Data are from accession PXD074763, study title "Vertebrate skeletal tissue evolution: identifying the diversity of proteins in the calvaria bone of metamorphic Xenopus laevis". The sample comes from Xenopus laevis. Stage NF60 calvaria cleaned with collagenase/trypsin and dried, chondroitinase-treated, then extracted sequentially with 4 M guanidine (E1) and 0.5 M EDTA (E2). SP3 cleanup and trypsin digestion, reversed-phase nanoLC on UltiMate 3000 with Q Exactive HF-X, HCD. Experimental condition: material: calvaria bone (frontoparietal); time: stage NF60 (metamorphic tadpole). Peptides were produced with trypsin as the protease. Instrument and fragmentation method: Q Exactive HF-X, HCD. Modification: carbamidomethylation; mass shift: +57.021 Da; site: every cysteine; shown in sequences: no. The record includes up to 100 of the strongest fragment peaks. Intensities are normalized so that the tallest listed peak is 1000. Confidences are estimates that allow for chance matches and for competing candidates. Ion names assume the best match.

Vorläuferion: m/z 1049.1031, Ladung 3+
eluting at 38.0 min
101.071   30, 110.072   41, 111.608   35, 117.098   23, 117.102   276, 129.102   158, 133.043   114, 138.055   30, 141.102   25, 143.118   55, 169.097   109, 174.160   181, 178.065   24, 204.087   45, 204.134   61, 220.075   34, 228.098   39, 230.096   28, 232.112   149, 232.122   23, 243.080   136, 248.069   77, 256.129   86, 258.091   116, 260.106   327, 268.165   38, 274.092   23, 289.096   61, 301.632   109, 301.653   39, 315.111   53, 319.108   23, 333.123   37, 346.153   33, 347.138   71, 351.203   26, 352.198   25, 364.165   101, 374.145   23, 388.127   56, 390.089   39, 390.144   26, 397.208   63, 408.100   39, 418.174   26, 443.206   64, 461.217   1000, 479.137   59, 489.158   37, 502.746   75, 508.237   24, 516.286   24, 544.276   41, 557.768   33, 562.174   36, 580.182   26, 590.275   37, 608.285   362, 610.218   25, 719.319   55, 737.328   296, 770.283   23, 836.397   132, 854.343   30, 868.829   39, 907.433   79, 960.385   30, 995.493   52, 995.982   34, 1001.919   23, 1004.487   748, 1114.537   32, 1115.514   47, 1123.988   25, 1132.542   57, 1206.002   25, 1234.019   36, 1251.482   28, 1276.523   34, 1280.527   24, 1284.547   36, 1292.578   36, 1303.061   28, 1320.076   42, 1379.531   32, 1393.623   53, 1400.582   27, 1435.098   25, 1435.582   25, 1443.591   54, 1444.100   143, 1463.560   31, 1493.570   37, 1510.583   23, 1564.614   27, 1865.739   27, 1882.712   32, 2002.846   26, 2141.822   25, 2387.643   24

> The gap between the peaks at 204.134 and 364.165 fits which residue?
Between the peaks lies a gap of 160.031, matching cysteine (C) with carbamidomethylation, for which the residue mass is 160.031.

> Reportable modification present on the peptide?
No modifications to list.

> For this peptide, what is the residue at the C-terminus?
That is lysine (K).

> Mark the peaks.
204.134 -> y2, 364.165 -> y3, 461.217 -> y4, 608.285 -> y5, 737.328 -> y6, 836.397 -> y7, 907.433 -> y8, 1004.487 -> y9, 502.746 -> y9 2+, 1132.542 -> y10, 1292.578 -> y11, 1393.623 -> y12, 2002.846 -> y17, 1001.919 -> y17 2+, 1123.988 -> y19 2+, 1234.019 -> y21 2+, 1284.547 -> y22 2+, 1320.076 -> y23 2+, 1443.591 -> y25 2+, 260.106 -> b2, 347.138 -> b3, 1280.527 -> b11, 1510.583 -> b13, 2141.822 -> b18, 129.102 -> y1-H2O, 346.153 -> y3-H2O, 443.206 -> y4-H2O, 719.319 -> y6-H2O, 1114.537 -> y10-H2O, 1115.514 -> y10-NH3, 557.768 -> y10-H2O 2+, 1435.098 -> y25-NH3 2+, 489.158 -> b4-H2O, 232.112 -> a2, 141.102 -> int(PA-CO), 169.097 -> int(PA), 220.075 -> int(CS-CO), 230.096 -> int(PC-CO), 248.069 -> int(CS), 258.091 -> int(PC), 268.165 -> int(PAV), 289.096 -> int(CQ), 315.111 -> int(PCG), 319.108 -> int(SCA), 333.123 -> int(CAT), 390.089 -> int(CSC-H2O), 390.144 -> int(TCQ), 397.208 -> int(PAVE), 408.100 -> int(CSC), 479.137 -> int(CSCA), 544.276 -> int(PAVEF), 101.071 -> immonium Q, 110.072 -> immonium H, 133.043 -> immonium C(cam), 1444.100 -> y25 2+ isotope

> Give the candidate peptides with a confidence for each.
VCSCATGYMLHDDQNTCQPAVEFPCGK
Chance of being right: 99%